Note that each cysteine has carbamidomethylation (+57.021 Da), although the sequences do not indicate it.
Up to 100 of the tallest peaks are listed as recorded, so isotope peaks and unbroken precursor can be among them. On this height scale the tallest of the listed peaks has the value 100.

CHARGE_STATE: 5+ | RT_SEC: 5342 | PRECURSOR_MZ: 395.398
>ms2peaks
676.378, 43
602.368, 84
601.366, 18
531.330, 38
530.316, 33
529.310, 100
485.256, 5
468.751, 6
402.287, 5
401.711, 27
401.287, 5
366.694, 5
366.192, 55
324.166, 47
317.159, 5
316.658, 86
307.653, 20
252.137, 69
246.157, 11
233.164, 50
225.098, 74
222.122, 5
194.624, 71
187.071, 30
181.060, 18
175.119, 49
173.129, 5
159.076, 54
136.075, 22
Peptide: SHVFGWKAEEAVEN[+0.9840]GRR (confidence 0.98)
Formula: C86H129N27O27
Theoretical neutral mass: 1971.9551 Da
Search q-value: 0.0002
Protein match: Cysteine desulfurase IscS (iscS, Q88PK8)
Observed mass: 1971.954 Da
Residues the ladder does not order: S1-H2, F4-E10, G15-R16
Fragment annotation: 175.119 = y1, 194.624 = y3^2, 225.098 = b2, 252.137 = y4^2, 307.653 = y5-H2O^2, 316.658 = y5^2, 317.159 = y5^2+i, 324.166 = b3, 366.192 = y6^2, 366.694 = y6^2+i, 401.711 = y7^2, 485.256 = y4-H2O

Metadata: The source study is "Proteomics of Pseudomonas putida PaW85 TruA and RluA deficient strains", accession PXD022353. The biological source of the sample is Pseudomonas putida KT2440. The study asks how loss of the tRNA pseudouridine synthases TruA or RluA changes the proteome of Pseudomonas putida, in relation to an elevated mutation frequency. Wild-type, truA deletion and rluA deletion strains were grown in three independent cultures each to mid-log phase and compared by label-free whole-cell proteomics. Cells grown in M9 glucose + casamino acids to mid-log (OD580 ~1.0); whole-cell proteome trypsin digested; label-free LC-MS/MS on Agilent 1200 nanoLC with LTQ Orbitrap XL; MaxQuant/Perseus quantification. The sample: strain: PaW85 (KT2440 isogenic); material: whole cells; genotype: truA deletion; medium: M9 glucose + casamino acids; time: mid-log phase. The protease used was trypsin. Mass spectrometer used: LTQ Orbitrap XL.